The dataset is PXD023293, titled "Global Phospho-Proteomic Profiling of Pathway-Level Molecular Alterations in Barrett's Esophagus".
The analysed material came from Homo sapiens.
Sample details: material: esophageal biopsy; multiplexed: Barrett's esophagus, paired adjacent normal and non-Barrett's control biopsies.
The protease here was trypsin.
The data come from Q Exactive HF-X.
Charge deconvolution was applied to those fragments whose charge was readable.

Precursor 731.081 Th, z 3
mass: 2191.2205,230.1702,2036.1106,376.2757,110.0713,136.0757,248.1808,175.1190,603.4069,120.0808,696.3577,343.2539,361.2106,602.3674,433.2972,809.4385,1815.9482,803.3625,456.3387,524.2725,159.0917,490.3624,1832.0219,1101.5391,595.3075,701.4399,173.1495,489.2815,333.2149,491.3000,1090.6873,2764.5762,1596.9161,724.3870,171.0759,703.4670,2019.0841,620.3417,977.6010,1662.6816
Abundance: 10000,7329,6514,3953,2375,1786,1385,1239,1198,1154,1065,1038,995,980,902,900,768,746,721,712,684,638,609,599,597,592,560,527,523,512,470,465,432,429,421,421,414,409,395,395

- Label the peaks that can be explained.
  376.2757,y1 +K(tmt)
491.3000,y2 +D
620.3417,y3 +E
977.6010,y4 +K(tmt)
1090.6873,y5 +L
1596.9161,y9
361.2106,b1 +(tmt)-M
524.2725,b2 +Y
595.3075,b3 +A
696.3577,b4 +T
809.4385,b5 +I
1101.5391,b7 +YE
1815.9482,b11
333.2149,a1
2191.2205,precursor
136.0757,immonium Y
230.1702,tag ion

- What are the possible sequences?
  (tmt)-MYATIYELK(tmt)EDK(tmt)
Conf.: almost certain

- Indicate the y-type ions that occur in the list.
  y1, y2, y3, y4, y5 and y9.

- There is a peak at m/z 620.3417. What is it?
  That's y3 at m/z 620.3417, in other words the last 3 residues (EDK), charge 1+.

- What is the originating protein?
  Neutrophil gelatinase-associated lipocalin (LCN2, P80188), residues 71 to 82.